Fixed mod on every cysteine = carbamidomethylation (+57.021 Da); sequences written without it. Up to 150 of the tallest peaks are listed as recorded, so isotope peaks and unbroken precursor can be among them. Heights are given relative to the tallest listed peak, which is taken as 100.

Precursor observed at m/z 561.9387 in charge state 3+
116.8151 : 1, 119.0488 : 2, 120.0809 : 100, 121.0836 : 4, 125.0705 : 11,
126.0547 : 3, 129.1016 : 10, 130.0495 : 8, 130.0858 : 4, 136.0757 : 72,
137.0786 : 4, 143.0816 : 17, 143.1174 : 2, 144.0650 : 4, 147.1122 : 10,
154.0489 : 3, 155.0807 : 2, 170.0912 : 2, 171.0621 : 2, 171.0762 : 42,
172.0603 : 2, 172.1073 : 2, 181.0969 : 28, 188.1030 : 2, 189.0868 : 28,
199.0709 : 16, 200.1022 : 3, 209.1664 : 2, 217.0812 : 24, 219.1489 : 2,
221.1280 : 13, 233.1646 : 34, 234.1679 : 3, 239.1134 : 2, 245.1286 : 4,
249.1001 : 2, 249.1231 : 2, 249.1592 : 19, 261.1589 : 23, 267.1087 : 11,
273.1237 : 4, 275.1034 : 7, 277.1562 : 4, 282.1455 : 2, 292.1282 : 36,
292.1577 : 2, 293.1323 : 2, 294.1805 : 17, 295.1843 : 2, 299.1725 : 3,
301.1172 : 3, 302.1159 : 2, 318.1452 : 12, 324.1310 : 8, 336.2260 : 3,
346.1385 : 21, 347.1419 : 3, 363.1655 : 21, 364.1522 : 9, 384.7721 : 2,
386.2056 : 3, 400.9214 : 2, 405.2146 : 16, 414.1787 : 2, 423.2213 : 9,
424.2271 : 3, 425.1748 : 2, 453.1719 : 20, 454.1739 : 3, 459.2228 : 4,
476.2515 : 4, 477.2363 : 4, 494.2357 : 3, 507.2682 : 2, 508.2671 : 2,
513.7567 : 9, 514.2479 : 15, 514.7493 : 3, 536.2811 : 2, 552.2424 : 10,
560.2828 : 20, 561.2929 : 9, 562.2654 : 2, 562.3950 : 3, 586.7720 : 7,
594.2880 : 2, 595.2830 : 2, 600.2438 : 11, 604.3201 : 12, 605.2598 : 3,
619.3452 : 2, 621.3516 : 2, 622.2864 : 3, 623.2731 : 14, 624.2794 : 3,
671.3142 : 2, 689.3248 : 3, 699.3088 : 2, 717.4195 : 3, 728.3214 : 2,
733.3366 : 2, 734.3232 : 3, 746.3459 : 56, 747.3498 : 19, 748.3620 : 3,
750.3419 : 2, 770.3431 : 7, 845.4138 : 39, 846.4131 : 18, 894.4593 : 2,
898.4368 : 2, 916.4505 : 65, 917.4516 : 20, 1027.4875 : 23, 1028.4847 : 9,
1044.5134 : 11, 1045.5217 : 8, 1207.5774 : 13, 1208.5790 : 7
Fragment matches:
120.0809 → imm. F
136.0757 → imm. Y
916.4505 → y8
746.3459 → y6
845.4138 → y7
292.1282 → internal-YQ
233.1646 → internal-FL-CO
189.0868 → a2
217.0812 → b2
261.1589 → internal-FL
1027.4875 → y9-NH3
363.1655 → internal-YQA
346.1385 → b3-H2O
453.1719 → internal-GEHE
917.4516 → y8 isotope
560.2828 → y4
747.3498 → y6 isotope
846.4131 → y7 isotope
294.1805 → y2
199.0709 → b2-H2O
405.2146 → y3-H2O
514.2479 → y9-NH3++
623.2731 → b5-NH3
1207.5774 → y10
221.1280 → internal-TF-CO
1044.5134 → y9
267.1087 → internal-EH
147.1122 → y1
129.1016 → y1-H2O
1028.4847 → y9-NH3 isotope
561.2929 → y4 isotope
423.2213 → y3
364.1522 → b3
513.7567 → y9-H2O++
324.1310 → internal-GEH
1045.5217 → y9 isotope
1208.5790 → y10 isotope
121.0836 → imm. F isotope
477.2363 → b4
476.2515 → internal-LYQA
459.2228 → b4-H2O
130.0858 → y1-NH3
137.0786 → imm. Y isotope
277.1562 → y2-NH3
424.2271 → internal-FLY
622.2864 → b5-H2O
200.1022 → internal-QA
347.1419 → b3-H2O isotope
234.1679 → internal-FL-CO isotope
748.3620 → y6 2nd isotope
624.2794 → b5-NH3 isotope
299.1725 → internal-QAV
689.3248 → y5
454.1739 → internal-GEHE isotope
514.7493 → y9-NH3++ isotope
750.3419 → b6-H2O
293.1323 → internal-YQ isotope
671.3142 → y5-H2O
898.4368 → y8-H2O
249.1001 → internal-EH-H2O
295.1843 → y2 isotope
172.1073 → internal-QA-CO
414.1787 → internal-HEF
595.2830 → y10-H2O++
239.1134 → internal-EH-CO
249.1231 → internal-TF
Candidates, best first:
1. N[Deamidated]TFLYQAVGEHEFK - 99%
Modifications: deamidation on N1 | Molecular formula: C78H110N18O24 | Error: +0.1 ppm | Share of listed intensity explained: 77% | Residues the ladder does not order: N1-T2

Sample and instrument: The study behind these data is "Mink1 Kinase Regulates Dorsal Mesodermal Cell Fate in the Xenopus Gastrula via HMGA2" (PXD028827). The sample was sourced from Xenopus tropicalis. The sample: material: whole embryo lysate, soluble fraction; genotype: wild type; treatment: uninjected control; time: stage 10. Spectra from LTQ Orbitrap Elite.